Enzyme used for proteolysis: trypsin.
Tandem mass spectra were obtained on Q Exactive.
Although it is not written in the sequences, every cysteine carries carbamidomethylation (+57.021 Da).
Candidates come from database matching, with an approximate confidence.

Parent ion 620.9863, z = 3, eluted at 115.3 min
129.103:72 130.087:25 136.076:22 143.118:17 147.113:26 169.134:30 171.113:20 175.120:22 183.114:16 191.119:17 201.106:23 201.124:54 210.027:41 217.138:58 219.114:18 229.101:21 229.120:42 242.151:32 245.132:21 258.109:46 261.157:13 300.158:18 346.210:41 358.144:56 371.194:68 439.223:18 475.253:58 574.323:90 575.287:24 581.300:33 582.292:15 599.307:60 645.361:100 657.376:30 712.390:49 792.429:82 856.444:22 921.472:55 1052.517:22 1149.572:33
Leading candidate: EVIQELPMEFAVEAQK (prob. 0.99)
Monoisotopic mass: 1859.9339 Da; Mass error: +1.7 ppm; Matched intensity: 80%; Bonds covered: 11 of 15
Peak annotations: y6 645.361 | y5 574.323 | y7 792.429 | y1-H2O 129.103 | internal-IQE 371.194 | b5 599.307 | y4 475.253 | internal-PME 358.144 | y8 921.472 | a2 201.124 | b6 712.390 | internal-QE 258.109 | b2 229.120 | y3 346.210 | y10 1149.572 | b5-H2O 581.300 | internal-IQ 242.151 | y1 147.113 | y1-NH3 130.087 | y10++ 575.287 | internal-PM-CO 201.106 | y9 1052.517 | internal-PM 229.101 | internal-AV 171.113 | internal-AVE 300.158 | internal-FA 219.114 | internal-AV-CO 143.118 | internal-FA-CO 191.119